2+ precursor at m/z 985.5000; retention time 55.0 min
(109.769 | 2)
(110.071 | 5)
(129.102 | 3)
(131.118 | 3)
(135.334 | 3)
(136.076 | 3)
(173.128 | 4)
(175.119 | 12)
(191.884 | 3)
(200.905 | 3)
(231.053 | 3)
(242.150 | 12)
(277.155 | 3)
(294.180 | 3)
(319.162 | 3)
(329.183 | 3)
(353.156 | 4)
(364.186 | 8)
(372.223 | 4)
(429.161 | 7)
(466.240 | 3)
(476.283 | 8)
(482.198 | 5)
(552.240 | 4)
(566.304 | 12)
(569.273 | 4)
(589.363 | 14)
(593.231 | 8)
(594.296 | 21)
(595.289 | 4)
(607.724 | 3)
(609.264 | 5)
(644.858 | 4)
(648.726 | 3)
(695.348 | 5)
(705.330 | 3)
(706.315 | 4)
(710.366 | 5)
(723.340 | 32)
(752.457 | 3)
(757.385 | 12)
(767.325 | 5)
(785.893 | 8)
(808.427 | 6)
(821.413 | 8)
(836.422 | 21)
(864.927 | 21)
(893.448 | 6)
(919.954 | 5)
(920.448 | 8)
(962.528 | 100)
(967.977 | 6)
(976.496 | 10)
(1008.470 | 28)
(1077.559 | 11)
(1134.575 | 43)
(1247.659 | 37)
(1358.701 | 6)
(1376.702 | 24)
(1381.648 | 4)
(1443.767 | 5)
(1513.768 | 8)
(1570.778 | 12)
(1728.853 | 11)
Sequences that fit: no confident match

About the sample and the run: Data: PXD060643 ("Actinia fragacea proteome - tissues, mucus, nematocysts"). Sample: Actinia fragacea. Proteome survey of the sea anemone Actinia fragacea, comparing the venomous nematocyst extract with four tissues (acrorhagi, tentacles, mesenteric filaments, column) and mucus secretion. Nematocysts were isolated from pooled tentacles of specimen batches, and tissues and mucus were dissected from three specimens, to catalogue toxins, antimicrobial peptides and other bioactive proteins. Recorded for this sample: material: nematocysts; extract: SDT buffer protein extract, trypsin digest. Proteins were subjected to digestion with trypsin. MS used: Q Exactive HF.